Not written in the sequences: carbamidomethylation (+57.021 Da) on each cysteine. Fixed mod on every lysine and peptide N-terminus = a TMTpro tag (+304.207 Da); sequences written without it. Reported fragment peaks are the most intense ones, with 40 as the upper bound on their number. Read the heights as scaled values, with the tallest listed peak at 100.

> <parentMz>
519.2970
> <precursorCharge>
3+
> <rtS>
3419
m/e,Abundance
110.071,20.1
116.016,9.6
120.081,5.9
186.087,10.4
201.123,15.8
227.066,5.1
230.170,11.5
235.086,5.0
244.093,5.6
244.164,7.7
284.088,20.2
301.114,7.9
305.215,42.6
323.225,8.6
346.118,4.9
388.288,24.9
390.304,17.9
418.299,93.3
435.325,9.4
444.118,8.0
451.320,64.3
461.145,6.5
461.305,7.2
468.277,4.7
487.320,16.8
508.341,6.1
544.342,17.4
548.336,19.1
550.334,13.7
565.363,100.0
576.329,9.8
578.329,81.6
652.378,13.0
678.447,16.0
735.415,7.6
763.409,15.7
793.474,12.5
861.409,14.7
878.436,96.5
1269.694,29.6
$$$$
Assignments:
- 451.320: y1
- 565.363: y2
- 678.447: y3
- 793.474: y4
- 418.299: b1
- 578.329: b2
- 763.409: b4
- 878.436: b5
- 548.336: y2-NH3
- 861.409: b5-NH3
- 390.304: a1
- 550.334: a2
- 735.415: a4
- 186.087: internal GQ
- 244.093: internal QD
- 301.114: internal GQD
- 346.118: internal CGQ
- 461.145: internal CGQD
- 305.215: cleaved tag
Assignment: LCGQDLNK
Est. probability: 0.99
Molecular formula: C54[13C]14H116N14[15N]4O20S
Theoretical neutral mass: 1554.8685 Da
Precursor mass error: +0.4 ppm
Share of listed intensity explained: 71%
Bond coverage: 6 of 7
Protein match: UDP-N-acetylglucosamine--dolichyl-phosphate N-acetylglucosaminephosphotransferase (Dpagt1, Q6P4Z8)
Position in protein: 43-50
Measured neutral mass: 1554.869 Da
Order not shown by the fragments: G3-Q4

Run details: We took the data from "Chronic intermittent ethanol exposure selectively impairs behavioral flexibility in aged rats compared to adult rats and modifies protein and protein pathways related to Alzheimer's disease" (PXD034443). The sample material stems from Rattus norvegicus. Experimental condition: material: hippocampus; time: young adult (8 weeks old at start); tmt mix: ethanol gavage and water gavage rats; fraction: 6. Enzyme: trypsin. Instrument = Q Exactive HF.